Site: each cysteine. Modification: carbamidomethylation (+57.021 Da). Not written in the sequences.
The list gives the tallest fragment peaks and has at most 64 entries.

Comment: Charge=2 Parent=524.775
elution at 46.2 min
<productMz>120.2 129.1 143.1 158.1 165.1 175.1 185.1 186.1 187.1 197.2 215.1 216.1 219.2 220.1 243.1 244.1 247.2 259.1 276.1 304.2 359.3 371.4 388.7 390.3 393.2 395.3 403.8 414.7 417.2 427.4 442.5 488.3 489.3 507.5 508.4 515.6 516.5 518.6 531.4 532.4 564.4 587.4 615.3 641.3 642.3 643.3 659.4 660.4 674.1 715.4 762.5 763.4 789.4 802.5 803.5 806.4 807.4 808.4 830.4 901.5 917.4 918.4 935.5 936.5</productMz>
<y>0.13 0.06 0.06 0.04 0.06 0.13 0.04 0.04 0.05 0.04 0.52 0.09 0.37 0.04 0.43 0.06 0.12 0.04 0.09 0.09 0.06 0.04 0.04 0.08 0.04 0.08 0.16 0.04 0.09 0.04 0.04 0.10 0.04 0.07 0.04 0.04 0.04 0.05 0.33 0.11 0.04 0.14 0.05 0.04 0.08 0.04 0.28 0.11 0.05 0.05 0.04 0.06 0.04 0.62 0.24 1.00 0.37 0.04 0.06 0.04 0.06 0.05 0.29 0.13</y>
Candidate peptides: {"LEFQNIER": "99%"}
Backbone bonds with an ion: 7 of 7; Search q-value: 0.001; Order not fixed by the main ion series: none
Peak assignments: 120.2 -> Imm-F, 158.1 -> y(1)-17, 175.1 -> y(1), 215.1 -> a(2), 243.1 -> b(2), 304.2 -> y(2), 390.3 -> b(3), 403.8 -> y(6)(2+), 417.2 -> y(3), 531.4 -> y(4), 532.4 -> y(4) 13C, 615.3 -> b(5)-17, 641.3 -> y(5)-18, 642.3 -> y(5)-17, 643.3 -> y(5)-17 13C, 659.4 -> y(5), 660.4 -> y(5) 13C, 789.4 -> y(6)-17, 806.4 -> y(6), 807.4 -> y(6) 13C, 917.4 -> y(7)-18, 935.5 -> y(7), 936.5 -> y(7) 13C

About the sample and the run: Proteins were proteolysed with trypsin. Fragmentation was carried out by HCD, with Orbitrap Fusion as the instrument. Fragment m/z values are accurate only to about 0.5.